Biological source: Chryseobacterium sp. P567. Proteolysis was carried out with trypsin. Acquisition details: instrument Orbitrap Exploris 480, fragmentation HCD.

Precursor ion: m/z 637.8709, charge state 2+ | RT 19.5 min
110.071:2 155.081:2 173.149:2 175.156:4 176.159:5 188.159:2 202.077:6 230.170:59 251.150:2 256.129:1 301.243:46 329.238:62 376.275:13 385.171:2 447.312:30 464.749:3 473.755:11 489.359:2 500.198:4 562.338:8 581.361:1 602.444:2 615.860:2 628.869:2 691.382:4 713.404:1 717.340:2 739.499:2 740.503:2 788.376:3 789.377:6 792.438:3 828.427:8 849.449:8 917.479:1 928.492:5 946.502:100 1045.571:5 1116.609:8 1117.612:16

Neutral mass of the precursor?
The value is 1273.727 Da, the product of (m/z − 1.00728) and 2.

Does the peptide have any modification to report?
Yes, namely a TMT 6/10/11-plex tag on the N-terminus and a TMT 6/10/11-plex tag on K8.

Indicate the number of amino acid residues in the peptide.
Number of residues: 8.

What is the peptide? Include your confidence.
1. (+229.16)-VPGTEDAK(+229.16)	confident, 99%

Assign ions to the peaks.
{"y7": 946.502, "b1": 329.238, "intact tag": 230.170, "a1": 301.243, "y2": 447.312, "y1": 376.275, "y7^2+": 473.755, "b6": 828.427, "y6": 849.449, "y3": 562.338, "y7-H2O": 928.492, "int. PGTED": 500.198, "y4": 691.382, "y7-H2O^2+": 464.749, "int. PGTE": 385.171, "int. PG": 155.081, "p-H2O^2+": 628.869, "b5": 713.404, "int. PGT": 256.129}

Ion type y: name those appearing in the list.
y1, y2, y3, y4, y6 and y7.

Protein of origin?
3-methyl-2-oxobutanoate dehydrogenase (2-methylpropanoyl-transferring) (AOB46_04665, A0A0N0ZVR5, Chryseobacterium indologenes), residues 532 to 539 (not unique: other genes encoding it, 5).